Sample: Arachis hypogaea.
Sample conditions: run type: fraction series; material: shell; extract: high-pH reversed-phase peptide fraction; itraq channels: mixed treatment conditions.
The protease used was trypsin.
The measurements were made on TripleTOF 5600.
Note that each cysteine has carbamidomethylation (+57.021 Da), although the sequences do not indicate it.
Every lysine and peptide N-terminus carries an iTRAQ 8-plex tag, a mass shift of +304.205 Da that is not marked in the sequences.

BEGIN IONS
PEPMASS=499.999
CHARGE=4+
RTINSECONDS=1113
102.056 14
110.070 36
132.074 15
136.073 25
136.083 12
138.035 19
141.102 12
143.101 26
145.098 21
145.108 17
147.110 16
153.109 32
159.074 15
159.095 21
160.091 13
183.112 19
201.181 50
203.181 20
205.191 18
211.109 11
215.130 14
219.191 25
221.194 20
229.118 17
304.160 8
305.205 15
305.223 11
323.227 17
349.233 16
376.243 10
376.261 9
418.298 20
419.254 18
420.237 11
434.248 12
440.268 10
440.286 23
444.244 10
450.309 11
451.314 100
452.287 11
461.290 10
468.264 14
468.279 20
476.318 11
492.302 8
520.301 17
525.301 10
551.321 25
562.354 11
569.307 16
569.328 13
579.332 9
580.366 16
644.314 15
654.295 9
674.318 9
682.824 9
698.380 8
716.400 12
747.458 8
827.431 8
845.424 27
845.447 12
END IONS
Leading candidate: YTFEVESADAEK, probability 99%
Modified residues: only the fixed ones
Calculated mass: 1996.0251 Da
Share of listed intensity explained: 24%
Bond coverage: 6 of 11
Order not fixed by the main ion series: V5-A10
Peak labels:
451.314 y1
551.321 b2-H2O
440.286 a1
468.279 b1
580.366 y2
102.056 imm E
569.328 b2
716.400 b3
845.447 b4
562.354 y2-H2O
827.431 b4-H2O
698.380 b3-H2O